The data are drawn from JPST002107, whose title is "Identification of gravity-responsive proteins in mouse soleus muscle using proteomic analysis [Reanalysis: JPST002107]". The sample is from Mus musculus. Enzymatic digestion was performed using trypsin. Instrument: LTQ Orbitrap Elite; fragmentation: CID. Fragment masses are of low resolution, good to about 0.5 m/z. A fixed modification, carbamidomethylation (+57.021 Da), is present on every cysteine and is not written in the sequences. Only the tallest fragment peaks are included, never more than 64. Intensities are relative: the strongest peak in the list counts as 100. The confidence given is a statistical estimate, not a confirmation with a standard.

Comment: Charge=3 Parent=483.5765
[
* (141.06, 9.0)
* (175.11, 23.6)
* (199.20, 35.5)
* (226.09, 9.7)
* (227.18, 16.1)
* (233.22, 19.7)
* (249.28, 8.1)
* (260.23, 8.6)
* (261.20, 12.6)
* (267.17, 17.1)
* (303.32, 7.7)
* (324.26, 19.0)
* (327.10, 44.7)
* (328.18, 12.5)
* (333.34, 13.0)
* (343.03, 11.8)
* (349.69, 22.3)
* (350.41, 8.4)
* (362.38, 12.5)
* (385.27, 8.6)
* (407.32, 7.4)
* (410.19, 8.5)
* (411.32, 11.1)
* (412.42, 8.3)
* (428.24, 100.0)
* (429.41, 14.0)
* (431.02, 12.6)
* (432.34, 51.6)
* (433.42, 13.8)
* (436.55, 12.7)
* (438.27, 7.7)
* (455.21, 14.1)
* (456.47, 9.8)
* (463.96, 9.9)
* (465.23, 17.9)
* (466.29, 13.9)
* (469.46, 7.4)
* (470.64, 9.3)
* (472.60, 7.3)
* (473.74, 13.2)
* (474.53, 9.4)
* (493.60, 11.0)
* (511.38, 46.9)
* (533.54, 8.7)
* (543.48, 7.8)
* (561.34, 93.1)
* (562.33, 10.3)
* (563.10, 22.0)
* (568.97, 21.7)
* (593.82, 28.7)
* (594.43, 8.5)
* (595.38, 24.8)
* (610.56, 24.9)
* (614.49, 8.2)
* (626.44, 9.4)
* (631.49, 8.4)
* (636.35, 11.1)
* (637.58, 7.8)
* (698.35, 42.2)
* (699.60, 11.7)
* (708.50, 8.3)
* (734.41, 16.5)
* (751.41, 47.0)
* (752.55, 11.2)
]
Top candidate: [Carbamyl]-LRDWHHEVSAR [fairly high, 85%]
Mods: carbamylation on the N-terminus
Molecular formula: C62H93N23O18
Calculated mass: 1447.7069 Da
Intensity explained: 44%
Measured neutral mass: 1447.708 Da
Residues the ladder does not order: L1-R2, W4-H5, S9-A10
Fragment ions:
[
* (141.06, 9.0) ?
* (175.11, 23.6) y1
* (199.20, 35.5) ?
* (226.09, 9.7) ?
* (227.18, 16.1) ?
* (233.22, 19.7) ?
* (249.28, 8.1) ?
* (260.23, 8.6) ?
* (261.20, 12.6) ?
* (267.17, 17.1) ?
* (303.32, 7.7) ?
* (324.26, 19.0) ?
* (327.10, 44.7) ?
* (328.18, 12.5) ?
* (333.34, 13.0) y3
* (343.03, 11.8) ?
* (349.69, 22.3) y6++
* (350.41, 8.4) ?
* (362.38, 12.5) ?
* (385.27, 8.6) ?
* (407.32, 7.4) ?
* (410.19, 8.5) b3-H2O
* (411.32, 11.1) ?
* (412.42, 8.3) ?
* (428.24, 100.0) b3
* (429.41, 14.0) b3 isotope
* (431.02, 12.6) ?
* (432.34, 51.6) y4
* (433.42, 13.8) y4 isotope
* (436.55, 12.7) ?
* (438.27, 7.7) ?
* (455.21, 14.1) ?
* (456.47, 9.8) ?
* (463.96, 9.9) ?
* (465.23, 17.9) ?
* (466.29, 13.9) ?
* (469.46, 7.4) ?
* (470.64, 9.3) ?
* (472.60, 7.3) ?
* (473.74, 13.2) ?
* (474.53, 9.4) ?
* (493.60, 11.0) ?
* (511.38, 46.9) y8++
* (533.54, 8.7) ?
* (543.48, 7.8) ?
* (561.34, 93.1) y5
* (562.33, 10.3) y5 isotope
* (563.10, 22.0) ?
* (568.97, 21.7) y9++
* (593.82, 28.7) ?
* (594.43, 8.5) ?
* (595.38, 24.8) ?
* (610.56, 24.9) ?
* (614.49, 8.2) ?
* (626.44, 9.4) ?
* (631.49, 8.4) ?
* (636.35, 11.1) ?
* (637.58, 7.8) ?
* (698.35, 42.2) y6
* (699.60, 11.7) ?
* (708.50, 8.3) ?
* (734.41, 16.5) ?
* (751.41, 47.0) b5
* (752.55, 11.2) b5 isotope
]